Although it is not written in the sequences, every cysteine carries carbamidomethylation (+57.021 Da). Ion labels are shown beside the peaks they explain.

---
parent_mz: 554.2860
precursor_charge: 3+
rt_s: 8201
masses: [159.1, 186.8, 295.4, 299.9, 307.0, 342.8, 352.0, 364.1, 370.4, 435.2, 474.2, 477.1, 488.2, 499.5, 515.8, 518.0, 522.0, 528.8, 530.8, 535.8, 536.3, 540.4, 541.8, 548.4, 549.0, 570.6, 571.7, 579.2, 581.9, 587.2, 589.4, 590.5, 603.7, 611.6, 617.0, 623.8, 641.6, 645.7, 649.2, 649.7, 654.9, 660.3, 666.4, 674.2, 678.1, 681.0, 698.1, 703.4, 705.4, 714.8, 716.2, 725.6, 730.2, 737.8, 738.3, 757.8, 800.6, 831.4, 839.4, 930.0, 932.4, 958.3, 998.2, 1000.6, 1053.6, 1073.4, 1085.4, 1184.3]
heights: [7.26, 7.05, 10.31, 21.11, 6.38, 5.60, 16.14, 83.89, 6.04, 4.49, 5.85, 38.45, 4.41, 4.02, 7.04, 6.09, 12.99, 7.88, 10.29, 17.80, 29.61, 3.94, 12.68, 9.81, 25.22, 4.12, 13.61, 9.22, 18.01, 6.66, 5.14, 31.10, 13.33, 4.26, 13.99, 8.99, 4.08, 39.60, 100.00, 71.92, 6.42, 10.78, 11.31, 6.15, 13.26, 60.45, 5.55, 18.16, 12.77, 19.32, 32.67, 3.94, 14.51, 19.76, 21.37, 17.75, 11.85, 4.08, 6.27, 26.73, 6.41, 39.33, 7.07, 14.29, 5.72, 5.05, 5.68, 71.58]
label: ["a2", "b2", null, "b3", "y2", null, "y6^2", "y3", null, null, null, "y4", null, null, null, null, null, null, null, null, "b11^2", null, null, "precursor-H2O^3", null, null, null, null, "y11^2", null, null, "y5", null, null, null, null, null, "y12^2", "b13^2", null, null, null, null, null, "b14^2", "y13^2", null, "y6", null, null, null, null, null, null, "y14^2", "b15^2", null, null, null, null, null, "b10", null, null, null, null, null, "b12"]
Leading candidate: DALAQGMDGVILIGCK (confidence 0.99)
Modifications: only the fixed ones
Molecular formula: C70H121N19O23S2
Calculated monoisotopic mass: 1659.8324 Da
Cleavages seen: 10 of 15
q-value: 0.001
Source protein: QmoB: predicted quinone interacting membrane bound oxidoreductase, subunit B (qmoB, K0NFV0)
Precursor neutral mass: 1659.836 Da
Order not shown by the fragments: D1-A2, G6-V10

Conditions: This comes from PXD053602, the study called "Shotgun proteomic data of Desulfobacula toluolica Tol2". Source organism: Desulfobacula toluolica Tol2. Cell pellets lysed in urea/thiourea buffer, reduced, alkylated, trypsin digested in solution; 1 µg peptides separated by nanoLC (25 cm C18, 240-min gradient) and analysed on an amaZon speed ETD ion trap, positive mode, top-20 MS/MS. Conditions of this sample: strain: Tol2; material: cells. Protease for the digest: trypsin. Data were collected on Bruker Daltonics amaZon series. Fragment m/z values are accurate only to about 0.5.